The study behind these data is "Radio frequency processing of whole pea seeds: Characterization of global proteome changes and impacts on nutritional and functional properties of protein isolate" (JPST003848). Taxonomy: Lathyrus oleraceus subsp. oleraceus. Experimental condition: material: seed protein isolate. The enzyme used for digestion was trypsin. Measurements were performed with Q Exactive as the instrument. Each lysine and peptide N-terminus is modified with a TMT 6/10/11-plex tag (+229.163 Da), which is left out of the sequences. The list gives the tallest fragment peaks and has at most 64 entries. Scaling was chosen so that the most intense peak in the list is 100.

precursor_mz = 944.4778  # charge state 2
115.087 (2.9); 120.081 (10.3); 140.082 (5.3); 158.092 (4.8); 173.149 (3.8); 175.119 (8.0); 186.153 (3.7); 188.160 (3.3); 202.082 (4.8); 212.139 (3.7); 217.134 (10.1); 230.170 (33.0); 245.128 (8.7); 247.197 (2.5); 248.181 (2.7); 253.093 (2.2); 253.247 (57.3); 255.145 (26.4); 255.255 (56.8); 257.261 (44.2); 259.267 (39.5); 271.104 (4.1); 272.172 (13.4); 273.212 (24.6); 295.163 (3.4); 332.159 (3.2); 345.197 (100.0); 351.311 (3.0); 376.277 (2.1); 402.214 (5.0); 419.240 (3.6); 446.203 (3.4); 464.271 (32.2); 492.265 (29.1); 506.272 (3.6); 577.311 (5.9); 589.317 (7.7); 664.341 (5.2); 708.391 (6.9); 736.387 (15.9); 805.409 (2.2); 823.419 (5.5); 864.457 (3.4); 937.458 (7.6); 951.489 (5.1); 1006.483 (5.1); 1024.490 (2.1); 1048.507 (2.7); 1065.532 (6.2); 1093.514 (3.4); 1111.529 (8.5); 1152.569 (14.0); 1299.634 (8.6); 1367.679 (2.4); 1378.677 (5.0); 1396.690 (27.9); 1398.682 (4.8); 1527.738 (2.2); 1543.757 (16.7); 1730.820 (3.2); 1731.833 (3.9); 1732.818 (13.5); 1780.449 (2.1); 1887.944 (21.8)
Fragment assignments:
y1 +R	175.119
y2 +P	272.172
y3 +F	419.240
y4 +S	506.272
y5 +A	577.311
y6 +S	664.341
y8 +SL	864.457
y9 +S	951.489
y10 +N	1065.532
y11 +S	1152.569
y12 +F	1299.634
y13 +P	1396.690
y14 +F	1543.757
b1 +D	345.197
b2 +F	492.265
b3 +P	589.317
b4 +F	736.387
b5 +S	823.419
b6 +N	937.458
b7 +S	1024.490
b8 +S	1111.529
y1-17	158.092
y2-17	255.145
y3-17	402.214
y10-17	1048.507
y13-18	1378.677
b5-18	805.409
b7-18	1006.483
b8-18	1093.514
a2	464.271
a4	708.391
p	1887.944
int. SN	202.082
int. FP-28	217.134
int. FP	245.128
int. PFS	332.159
int. PFSN	446.203
immonium F	120.081
cleaved tag	230.170
ID: DFPFSNSSLSASFPR (confidence 99%)
Modifications: only the fixed ones
Formula: C83[13C]4H127N20[15N]O26
Monoisotopic mass: 1886.9366 Da
Mass error: +2.4 ppm
Matched intensity: 62%
Backbone bonds with an ion: 14 of 14
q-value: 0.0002
Order not shown by the fragments: none